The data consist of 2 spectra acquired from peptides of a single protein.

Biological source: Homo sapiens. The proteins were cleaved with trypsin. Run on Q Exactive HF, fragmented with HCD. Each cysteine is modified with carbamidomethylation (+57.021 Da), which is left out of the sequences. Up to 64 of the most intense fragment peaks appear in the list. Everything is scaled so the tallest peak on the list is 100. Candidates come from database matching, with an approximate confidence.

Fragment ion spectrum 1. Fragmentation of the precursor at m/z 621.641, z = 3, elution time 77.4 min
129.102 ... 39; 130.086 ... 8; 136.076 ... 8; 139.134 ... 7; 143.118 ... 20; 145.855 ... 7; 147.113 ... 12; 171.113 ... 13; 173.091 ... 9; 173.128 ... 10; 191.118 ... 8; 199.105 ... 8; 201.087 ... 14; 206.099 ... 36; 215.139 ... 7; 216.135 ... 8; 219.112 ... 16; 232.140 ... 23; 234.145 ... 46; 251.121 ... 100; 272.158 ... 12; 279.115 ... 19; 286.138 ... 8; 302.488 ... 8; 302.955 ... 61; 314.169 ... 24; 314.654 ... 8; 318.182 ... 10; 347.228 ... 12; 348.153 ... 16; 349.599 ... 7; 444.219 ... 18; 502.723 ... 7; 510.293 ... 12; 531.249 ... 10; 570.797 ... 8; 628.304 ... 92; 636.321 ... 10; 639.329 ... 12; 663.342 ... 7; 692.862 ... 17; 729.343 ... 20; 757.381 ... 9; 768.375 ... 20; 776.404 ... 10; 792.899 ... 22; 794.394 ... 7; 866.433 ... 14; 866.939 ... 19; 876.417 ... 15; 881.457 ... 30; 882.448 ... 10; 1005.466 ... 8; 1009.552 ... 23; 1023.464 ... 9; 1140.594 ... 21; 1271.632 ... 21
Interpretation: MFAEIMMKIEEYISK
Confidence: 0.99
Marked peaks:
| m/z | ion |
|---|---|
| 251.121 | a2 |
| 234.145 | y2 |
| 129.102 | y1-H2O |
| 881.457 | y7 |
| 314.169 | internal AEI |
| 1009.552 | y8 |
| 792.899 | y13++ |
| 1271.632 | y10 |
| 1140.594 | y9 |
| 768.375 | y6 |
| 279.115 | b2 |
| 866.939 | y14++ M+1 |
| 692.862 | y11++ |
| 348.153 | internal FAE |
| 219.112 | internal FA |
| 866.433 | y14++ |
| 201.087 | internal AE |
| 639.329 | y5 |
| 147.113 | y1 |
| 347.228 | y3 |
| 510.293 | y4 |
| 636.321 | y10++ |
| 173.091 | internal AE-CO |
| 757.381 | y12++ |
| 136.076 | imm. Y |
| 191.118 | internal FA-CO |
| 130.086 | y1-NH3 |
| 570.797 | y9++ |
| 216.135 | y2-H2O |

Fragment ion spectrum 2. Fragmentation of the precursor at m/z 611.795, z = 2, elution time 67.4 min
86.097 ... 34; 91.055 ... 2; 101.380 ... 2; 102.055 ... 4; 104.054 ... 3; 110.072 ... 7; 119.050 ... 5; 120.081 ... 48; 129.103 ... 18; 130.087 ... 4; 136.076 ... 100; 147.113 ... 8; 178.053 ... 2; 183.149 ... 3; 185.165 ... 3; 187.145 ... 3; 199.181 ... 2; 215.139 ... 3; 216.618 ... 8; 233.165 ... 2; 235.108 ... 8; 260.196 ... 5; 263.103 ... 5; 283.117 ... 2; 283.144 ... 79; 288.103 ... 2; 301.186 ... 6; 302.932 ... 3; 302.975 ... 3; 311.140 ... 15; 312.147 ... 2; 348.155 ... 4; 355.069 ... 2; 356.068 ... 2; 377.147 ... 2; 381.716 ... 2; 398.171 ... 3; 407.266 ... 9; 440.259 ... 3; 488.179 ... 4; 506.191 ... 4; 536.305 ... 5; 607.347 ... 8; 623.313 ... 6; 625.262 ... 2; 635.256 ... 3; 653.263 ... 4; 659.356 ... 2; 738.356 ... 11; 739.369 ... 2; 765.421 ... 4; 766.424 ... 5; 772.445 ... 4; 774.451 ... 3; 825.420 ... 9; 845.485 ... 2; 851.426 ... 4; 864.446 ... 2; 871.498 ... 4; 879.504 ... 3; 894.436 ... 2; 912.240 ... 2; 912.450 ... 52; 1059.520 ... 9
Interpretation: YFSSMAEFLK
Confidence: 0.99
Marked peaks:
| m/z | ion |
|---|---|
| 136.076 | imm. Y |
| 283.144 | a2 |
| 912.450 | y8 |
| 120.081 | imm. F |
| 86.097 | imm. L/I |
| 129.103 | y1-H2O |
| 311.140 | b2 |
| 407.266 | y3 |
| 1059.520 | y9 |
| 825.420 | y7 |
| 607.347 | y5 |
| 147.113 | y1 |
| 235.108 | internal FS |
| 260.196 | y2 |
| 536.305 | y4 |
| 102.055 | imm. E |
| 348.155 | internal AEF |
| 130.087 | y1-NH3 |
| 104.054 | imm. M |
| 398.171 | b3 |
| 894.436 | y8-H2O |
| 377.147 | internal SSMA |

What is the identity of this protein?
U4/U6 small nuclear ribonucleoprotein Prp31 (PRPF31, Q8WWY3).

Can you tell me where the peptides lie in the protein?
MFAEIMMKIEEYISK (59-73), YFSSMAEFLK (479-488).

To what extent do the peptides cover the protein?
25 of 499 residues covered (5%).